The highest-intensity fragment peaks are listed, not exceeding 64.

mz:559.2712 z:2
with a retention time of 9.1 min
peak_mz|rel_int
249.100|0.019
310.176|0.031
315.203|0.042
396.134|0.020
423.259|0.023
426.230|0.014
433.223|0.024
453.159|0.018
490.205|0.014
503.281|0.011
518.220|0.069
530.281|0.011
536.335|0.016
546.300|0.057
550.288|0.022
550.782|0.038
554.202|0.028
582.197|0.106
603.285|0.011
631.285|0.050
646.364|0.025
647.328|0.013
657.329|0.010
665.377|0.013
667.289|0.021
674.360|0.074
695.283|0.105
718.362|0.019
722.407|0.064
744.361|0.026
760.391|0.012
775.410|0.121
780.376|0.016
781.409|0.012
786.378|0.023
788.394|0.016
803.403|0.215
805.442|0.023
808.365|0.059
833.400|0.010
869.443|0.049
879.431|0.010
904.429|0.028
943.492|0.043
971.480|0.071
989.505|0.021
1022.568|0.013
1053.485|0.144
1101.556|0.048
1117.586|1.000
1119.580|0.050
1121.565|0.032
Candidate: (pyro)-EHM(ox)GEILYK (prob. 70%)
Labelled peaks: 249.100 b2, 310.176 y2, 396.134 b3, 423.259 y3, 453.159 b4, 554.202 a5, 582.197 b5, 631.285 b6-CH4SO, 667.289 a6, 695.283 b6, 722.407 y6, 805.442 y7-CH4SO, 808.365 b7, 869.443 y7

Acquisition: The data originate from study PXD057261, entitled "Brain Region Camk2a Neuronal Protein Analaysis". The sample originates from Mus musculus. Sample details: extract: BONCAT-labelled protein enrichment (DBCO beads). Peptides were produced with trypsin as the protease. Data were collected on timsTOF Pro.